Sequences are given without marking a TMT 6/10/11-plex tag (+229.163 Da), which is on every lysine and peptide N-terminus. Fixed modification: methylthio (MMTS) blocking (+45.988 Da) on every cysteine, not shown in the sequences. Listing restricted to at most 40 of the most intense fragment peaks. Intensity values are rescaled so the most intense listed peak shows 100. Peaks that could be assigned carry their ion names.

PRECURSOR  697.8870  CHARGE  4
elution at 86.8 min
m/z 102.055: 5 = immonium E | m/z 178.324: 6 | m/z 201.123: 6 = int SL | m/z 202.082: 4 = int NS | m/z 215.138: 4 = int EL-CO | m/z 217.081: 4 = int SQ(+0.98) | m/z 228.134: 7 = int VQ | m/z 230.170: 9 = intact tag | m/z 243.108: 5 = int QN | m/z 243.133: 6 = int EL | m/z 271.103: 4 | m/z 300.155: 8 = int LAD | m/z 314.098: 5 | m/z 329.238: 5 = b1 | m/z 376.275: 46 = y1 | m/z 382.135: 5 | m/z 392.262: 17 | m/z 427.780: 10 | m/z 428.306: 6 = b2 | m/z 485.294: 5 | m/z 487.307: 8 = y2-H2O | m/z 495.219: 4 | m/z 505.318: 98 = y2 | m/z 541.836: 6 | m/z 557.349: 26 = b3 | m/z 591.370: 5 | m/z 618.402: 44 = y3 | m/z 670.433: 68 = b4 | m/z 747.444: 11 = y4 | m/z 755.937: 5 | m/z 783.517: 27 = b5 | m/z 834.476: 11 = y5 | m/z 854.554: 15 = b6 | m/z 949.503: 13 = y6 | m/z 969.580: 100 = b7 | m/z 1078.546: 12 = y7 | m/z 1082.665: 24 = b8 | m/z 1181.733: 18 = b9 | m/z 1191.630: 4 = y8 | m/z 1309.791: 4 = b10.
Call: VVELLADIVQNSSLEDSQ(+0.98)IEK, 99%
Mods: deamidation on Q18
Formula: C116[13C]8H208N26[15N]2O43
Monoisotopic mass: 2787.5159 Da
Precursor error: +1.1 ppm
Explained intensity: 89%
Protein match: Cytochrome b-c1 complex subunit 1, mitochondrial (Uqcrc1, Q9CZ13)
Position in protein: 143-163
Taxon: Mus musculus
Measured neutral mass: 2787.519 Da
Order not shown by the fragments: N11-S13

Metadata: The origin of the sample is Mus musculus. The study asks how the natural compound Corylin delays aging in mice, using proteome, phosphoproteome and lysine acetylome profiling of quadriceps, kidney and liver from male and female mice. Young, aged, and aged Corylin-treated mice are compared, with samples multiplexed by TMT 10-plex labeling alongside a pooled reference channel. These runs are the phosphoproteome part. Tissue proteins extracted, trypsin digested, TMT 10-plex labeled and pooled; acetyl-lysine immunoaffinity enrichment, then TiO2 phosphopeptide enrichment of flow-through; 2D nanoLC-MS/MS on Dionex UltiMate 3000 with Orbitrap Fusion Lumos, MS2 quantification. Recorded for this sample: strain: C57BL/6J; material: quadriceps muscle; extract: TiO2 phosphopeptide enrichment (acetyl-lysine flow-through); sex: female; mixed groups: young, aged, aged + Corylin, pooled reference. Protease for the digest: trypsin. Data acquired on Orbitrap Fusion Lumos.